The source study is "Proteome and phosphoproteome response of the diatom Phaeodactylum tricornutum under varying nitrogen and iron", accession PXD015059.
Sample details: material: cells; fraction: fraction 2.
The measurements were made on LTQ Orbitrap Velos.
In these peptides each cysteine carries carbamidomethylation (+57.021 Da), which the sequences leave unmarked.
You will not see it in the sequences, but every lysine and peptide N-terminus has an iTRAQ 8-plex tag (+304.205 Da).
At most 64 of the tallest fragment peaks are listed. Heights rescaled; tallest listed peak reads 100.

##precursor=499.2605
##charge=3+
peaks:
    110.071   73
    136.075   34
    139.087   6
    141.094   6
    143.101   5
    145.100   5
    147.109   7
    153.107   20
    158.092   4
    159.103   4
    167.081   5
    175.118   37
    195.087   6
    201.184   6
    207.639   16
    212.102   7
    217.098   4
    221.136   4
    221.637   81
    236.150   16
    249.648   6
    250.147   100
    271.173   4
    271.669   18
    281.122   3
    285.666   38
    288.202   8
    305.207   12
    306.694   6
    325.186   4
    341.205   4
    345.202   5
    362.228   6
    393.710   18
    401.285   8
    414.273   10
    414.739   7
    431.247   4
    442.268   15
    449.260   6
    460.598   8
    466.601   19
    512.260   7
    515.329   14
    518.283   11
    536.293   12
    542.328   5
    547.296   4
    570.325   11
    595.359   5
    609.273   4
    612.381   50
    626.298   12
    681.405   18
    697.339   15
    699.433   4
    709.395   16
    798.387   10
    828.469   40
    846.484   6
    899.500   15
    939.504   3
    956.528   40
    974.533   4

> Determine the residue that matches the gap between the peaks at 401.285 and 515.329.
Peak-to-peak difference 114.044; matches asparagine (N), residue mass 114.043.

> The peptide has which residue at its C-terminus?
Arginine, R.

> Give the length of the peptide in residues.
10 amino acid residues.

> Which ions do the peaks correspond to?
175.12 = y1, 288.20 = y2, 401.29 = y3, 515.33 = y4, 612.38 = y5, 306.69 = y5(2+), 442.27 = b1, 221.64 = b1(2+), 250.15 = b2(2+), 570.33 = b3, 285.67 = b3(2+), 158.09 = y1-NH3, 271.17 = y2-NH3, 595.36 = y5-NH3, 681.41 = y6-H3PO4, 341.21 = y6-H3PO4(2+), 828.47 = y7-H3PO4, 414.74 = y7-H3PO4(2+), 899.50 = y8-H3PO4, 956.53 = y9-H3PO4, 393.71 = b5-H3PO4(2+), 414.27 = a1, 542.33 = a3, 466.60 = precursor-H3PO4(3+), 212.10 = int. PN, 325.19 = int. PNL, 110.07 = imm(H), 305.21 = whole tag

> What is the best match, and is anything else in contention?
#1 HGAFS(+79.97)PNLLR (prob. 0.99)